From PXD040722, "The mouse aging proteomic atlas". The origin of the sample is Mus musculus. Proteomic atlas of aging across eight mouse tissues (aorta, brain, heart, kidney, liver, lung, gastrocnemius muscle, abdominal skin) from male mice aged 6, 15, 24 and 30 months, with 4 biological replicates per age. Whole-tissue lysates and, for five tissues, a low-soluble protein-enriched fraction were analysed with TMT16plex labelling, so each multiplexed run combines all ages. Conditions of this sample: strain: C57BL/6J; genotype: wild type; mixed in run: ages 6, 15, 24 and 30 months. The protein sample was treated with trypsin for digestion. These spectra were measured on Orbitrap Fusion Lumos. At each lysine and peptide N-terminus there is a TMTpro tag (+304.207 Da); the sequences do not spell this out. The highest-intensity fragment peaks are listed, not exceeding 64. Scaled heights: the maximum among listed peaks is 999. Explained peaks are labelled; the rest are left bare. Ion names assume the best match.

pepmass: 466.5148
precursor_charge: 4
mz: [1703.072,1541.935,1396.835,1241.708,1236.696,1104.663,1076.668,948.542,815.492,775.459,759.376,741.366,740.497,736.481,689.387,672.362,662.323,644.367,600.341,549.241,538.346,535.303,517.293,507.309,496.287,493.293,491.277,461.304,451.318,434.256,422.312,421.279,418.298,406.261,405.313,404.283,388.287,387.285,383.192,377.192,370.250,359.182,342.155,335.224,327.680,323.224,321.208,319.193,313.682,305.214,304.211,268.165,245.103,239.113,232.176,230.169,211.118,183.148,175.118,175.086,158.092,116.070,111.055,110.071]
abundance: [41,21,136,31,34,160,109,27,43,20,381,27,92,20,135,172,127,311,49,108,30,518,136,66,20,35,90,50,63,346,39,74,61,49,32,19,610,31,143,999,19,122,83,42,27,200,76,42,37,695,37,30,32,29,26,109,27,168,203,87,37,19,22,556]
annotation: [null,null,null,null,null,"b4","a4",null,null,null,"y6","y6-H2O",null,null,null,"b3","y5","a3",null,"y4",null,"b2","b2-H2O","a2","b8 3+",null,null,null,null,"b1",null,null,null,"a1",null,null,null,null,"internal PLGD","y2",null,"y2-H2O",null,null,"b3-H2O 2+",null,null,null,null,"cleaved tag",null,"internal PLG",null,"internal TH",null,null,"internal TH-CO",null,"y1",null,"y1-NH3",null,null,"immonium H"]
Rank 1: ETHKPLGDW(ox)R
Certainty: fairly high, 90%
Mods: oxidation on W9
Chemical formula: C71[13C]14H133N19[15N]4O23
Explained intensity: 66%
Bond coverage: 8 of 9
From protein: Delta-1-pyrroline-5-carboxylate dehydrogenase, mitochondrial (Aldh4a1, Q8CHT0)
Residues: 548-557
Taxon: Mus musculus
Precursor neutral mass: 1862.030 Da
Residues whose order the peaks leave open: G7-D8